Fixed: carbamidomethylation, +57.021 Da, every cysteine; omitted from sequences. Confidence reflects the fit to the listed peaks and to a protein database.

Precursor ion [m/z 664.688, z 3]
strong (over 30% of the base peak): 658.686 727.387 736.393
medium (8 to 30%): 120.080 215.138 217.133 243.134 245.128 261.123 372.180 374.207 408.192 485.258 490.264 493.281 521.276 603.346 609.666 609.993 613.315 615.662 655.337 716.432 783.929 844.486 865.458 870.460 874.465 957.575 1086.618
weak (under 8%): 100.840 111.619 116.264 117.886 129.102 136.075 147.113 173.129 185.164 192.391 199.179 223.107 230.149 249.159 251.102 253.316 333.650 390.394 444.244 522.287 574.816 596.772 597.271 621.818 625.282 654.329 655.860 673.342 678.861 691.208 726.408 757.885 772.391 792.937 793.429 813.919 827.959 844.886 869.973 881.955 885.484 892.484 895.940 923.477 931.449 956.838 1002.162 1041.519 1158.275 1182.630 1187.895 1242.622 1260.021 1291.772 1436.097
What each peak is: F immonium 120.080, y1-H2O 129.102, Y immonium 136.075, y1 147.113, a2 217.133, y2-H2O 230.149, b2 245.128, internal-PY 261.123, internal-PYI 374.207, b3 408.192, a4 493.281, b4 521.276, y10++ 574.816, y16+++ 615.662, y6-H2O 655.337, p-H2O+++ 658.686, y12-H2O++ 678.861, y13-H2O++ 727.387, y13++ 736.393, y14-H2O++ 783.929, y14++ 792.937, y15-H2O++ 865.458, y15++ 874.465, b16++ 923.477, b8 931.449
Ranked matches: {"FPYIPPESFLKPEAQTK": "probable"}
Theoretical neutral mass: 1991.0404 Da
Observed mass: 1991.042 Da
Residues the ladder does not order: P5-E7, F9-T16

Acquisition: Conditions of this sample: run type: standard. Precursors were fragmented using HCD. Material: synthetic peptides.